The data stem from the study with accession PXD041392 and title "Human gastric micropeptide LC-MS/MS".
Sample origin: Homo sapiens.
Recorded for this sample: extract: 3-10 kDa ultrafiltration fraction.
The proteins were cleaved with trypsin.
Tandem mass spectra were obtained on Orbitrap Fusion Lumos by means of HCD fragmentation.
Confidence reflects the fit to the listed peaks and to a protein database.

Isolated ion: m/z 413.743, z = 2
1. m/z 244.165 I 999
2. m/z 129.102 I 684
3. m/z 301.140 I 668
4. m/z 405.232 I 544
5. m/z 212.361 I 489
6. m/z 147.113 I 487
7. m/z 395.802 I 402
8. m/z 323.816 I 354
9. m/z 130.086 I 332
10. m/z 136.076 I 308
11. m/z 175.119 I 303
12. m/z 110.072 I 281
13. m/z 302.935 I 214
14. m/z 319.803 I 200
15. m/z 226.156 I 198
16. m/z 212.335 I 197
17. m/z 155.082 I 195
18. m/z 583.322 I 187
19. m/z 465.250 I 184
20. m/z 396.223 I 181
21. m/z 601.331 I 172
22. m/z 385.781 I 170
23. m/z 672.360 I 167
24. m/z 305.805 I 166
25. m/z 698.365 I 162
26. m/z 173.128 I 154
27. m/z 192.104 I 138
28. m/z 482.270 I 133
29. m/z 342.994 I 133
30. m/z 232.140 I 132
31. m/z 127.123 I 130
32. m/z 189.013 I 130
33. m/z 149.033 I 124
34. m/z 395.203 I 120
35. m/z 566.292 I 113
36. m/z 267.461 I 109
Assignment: (+26)-KAAGGATPK (85%)
Theoretical neutral mass: 825.4709 Da; Backbone bonds with an ion: 5 of 8; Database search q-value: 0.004; Neutral mass: 825.471 Da; Residues whose order the peaks leave open: A3-A6
Peak annotations: 127.123 = a_1, 129.102 = y_1-H2O, 130.086 = y_1-NH3, 147.113 = y_1, 226.156 = b_2, 244.165 = y_2, 405.232 = prec-NH3^2, 465.250 = b_6-NH3, 482.270 = b_6, 566.292 = b_7-NH3, 583.322 = b_7, 601.331 = y_7, 672.360 = y_8